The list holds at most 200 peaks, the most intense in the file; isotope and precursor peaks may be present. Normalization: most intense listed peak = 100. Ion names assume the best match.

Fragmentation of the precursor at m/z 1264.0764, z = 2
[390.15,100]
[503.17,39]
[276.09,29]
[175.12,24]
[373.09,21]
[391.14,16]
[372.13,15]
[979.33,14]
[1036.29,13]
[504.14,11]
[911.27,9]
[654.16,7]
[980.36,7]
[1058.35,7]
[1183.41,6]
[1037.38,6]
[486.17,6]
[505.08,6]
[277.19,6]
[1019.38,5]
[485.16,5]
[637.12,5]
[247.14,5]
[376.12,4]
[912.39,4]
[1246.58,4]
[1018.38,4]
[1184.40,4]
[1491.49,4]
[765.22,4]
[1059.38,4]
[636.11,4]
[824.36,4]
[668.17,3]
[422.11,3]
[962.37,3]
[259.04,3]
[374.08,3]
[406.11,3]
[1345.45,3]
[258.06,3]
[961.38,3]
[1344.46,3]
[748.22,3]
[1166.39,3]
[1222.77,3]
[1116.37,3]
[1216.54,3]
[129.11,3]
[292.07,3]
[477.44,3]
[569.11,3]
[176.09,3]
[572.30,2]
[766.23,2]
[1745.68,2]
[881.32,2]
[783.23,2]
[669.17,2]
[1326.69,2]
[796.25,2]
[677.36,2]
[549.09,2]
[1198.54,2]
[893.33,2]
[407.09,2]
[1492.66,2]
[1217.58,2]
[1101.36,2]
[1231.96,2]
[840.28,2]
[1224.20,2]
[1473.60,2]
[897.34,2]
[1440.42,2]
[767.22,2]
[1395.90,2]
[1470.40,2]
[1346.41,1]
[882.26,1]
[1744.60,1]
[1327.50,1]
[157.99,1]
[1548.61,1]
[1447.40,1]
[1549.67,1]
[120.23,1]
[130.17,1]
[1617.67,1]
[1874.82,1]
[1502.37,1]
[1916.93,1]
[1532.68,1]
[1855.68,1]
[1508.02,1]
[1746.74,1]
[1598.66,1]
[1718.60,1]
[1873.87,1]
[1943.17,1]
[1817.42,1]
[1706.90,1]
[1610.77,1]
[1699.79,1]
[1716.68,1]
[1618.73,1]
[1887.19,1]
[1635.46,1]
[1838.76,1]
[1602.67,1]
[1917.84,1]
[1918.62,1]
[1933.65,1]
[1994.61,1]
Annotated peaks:
  175.12 y1
  247.14 b2
  258.06 y2-H2O
  259.04 y2-NH3
  276.09 y2
  372.13 y3-H2O
  373.09 y3-NH3
  374.08 y3-NH3 isotope
  376.12 b3
  390.15 y3
  391.14 y3 isotope
  485.16 y4-H2O
  486.17 y4-NH3
  503.17 y4
  504.14 y4 isotope
  505.08 b4
  636.11 y5-H2O
  637.12 y5-NH3
  654.16 y5
  668.17 b5
  765.22 y6-H2O
  783.23 y6
  796.25 b6
  893.33 b7-H2O
  911.27 b7
  912.39 b7 isotope
  961.38 y8-H2O
  962.37 y8-NH3
  979.33 y8
  980.36 y8 isotope
  1018.38 y9-H2O
  1019.38 y9-NH3
  1036.29 y9
  1037.38 y9 isotope
  1058.35 b8
  1059.38 b8 isotope
  1166.39 y10-NH3
  1183.41 y10
  1184.40 y10 isotope
  1198.54 b10-H2O
  1216.54 b10
  1217.58 b10 isotope
  1344.46 b11
  1345.45 b11 isotope
  1491.49 b12
  1492.66 b12 isotope
  1548.61 b13
  1549.67 b13 isotope
Best match: VFEEYKDFGTQFGPVEC[Trioxidation]LNTR
Conf.: 90%
Modifications: trioxidation on C17 | Chemical formula: C112H163N27O38S | Precursor error: +0.4 ppm | Intensity explained: 81% | Bonds covered: 17 of 20 | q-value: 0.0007 | Protein match: Pyruvate carboxylase (pc.L, A0A974D4L2) | Order not shown by the fragments: V1-F2, G9-T10, P14-V15

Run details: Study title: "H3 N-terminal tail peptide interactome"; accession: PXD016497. Source organism: Xenopus laevis. Experimental condition: material: egg extract; extract: biotinylated H3.3 N-terminal tail peptide pull-down, streptavidin beads. The sample was digested using trypsin. Fragmentation by HCD; spectra measured on Orbitrap Fusion. Low-resolution MS/MS; allow 0.5 m/z on fragment masses.